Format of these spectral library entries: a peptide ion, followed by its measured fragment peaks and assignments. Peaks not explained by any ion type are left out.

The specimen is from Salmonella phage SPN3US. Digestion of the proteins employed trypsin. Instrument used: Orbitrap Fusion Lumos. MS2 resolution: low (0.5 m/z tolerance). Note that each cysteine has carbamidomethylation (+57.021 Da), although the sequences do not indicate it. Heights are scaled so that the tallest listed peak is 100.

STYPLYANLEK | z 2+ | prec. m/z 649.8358
(129.07,12) "y1-18"
(136.08,100) "imm(Y)"
(147.09,10) "y1"
(161.07,5) "a2"
(171.14,12) "b2-18"
(189.14,9) "b2"
(334.12,21) "b3-18"
(389.31,4) "y3"
(474.36,28) "y8^2"
(503.34,8) "y4"
(562.39,5) "b5"
(574.28,9) "y5"
(641.16,10) "prec-18^2"
(737.44,28) "y6"
(738.55,4) "y6 M+1"
(850.49,16) "y7"
(930.50,4) "y8-17"
(947.48,67) "y8"
(948.49,7) "y8 M+1"
(1110.61,5) "y9"
Assignment confidence: 99%